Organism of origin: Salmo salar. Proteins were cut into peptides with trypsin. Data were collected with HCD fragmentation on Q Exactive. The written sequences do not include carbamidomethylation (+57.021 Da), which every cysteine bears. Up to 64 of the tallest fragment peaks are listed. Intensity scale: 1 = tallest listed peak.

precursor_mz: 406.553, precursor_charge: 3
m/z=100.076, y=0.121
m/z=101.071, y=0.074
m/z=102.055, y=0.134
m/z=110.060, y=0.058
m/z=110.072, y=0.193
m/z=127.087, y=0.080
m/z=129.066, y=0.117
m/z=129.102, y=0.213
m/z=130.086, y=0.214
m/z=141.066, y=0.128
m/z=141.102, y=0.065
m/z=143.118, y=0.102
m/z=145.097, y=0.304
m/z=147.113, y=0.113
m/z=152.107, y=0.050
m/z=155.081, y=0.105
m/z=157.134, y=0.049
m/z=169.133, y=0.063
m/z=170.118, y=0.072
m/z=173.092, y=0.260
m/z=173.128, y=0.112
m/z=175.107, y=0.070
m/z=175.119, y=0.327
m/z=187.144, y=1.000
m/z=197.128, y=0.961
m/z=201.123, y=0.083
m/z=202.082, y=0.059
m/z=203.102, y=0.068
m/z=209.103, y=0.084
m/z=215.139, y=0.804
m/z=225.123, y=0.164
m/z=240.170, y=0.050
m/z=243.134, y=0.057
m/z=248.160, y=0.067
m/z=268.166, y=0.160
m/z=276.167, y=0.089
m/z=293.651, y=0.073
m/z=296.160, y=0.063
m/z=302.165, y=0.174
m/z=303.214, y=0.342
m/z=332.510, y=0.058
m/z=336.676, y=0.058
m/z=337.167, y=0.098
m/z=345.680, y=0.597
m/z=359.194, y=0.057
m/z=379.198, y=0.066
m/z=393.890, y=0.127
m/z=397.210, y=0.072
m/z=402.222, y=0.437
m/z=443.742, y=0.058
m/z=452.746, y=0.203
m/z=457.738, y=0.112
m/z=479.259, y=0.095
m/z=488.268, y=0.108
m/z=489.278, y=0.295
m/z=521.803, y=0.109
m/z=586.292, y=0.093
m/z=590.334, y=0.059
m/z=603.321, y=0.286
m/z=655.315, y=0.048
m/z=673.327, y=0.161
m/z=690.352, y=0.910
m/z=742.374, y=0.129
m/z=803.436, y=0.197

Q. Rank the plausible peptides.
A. ELATLSNGEKR (0.99)

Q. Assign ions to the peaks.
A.
| m/z | ion |
|---|---|
| 175.119 | y1 |
| 303.214 | y2 |
| 489.278 | y4 |
| 603.321 | y5 |
| 302.165 | y5++ |
| 690.352 | y6 |
| 345.680 | y6++ |
| 803.436 | y7 |
| 402.222 | y7++ |
| 452.746 | y8++ |
| 488.268 | y9++ |
| 243.134 | b2 |
| 586.292 | y5-NH3 |
| 293.651 | y5-NH3++ |
| 673.327 | y6-NH3 |
| 336.676 | y6-H2O++ |
| 337.167 | y6-NH3++ |
| 443.742 | y8-H2O++ |
| 479.259 | y9-H2O++ |
| 225.123 | b2-H2O |
| 296.160 | b3-H2O |
| 397.210 | b4-H2O |
| 102.055 | a1 |
| 215.139 | a2 |
| 145.097 | int. AT-CO |
| 155.081 | int. AT-H2O |
| 173.092 | int. AT |
| 173.128 | int. LS-CO |
| 201.123 | int. LS |
| 202.082 | int. SN |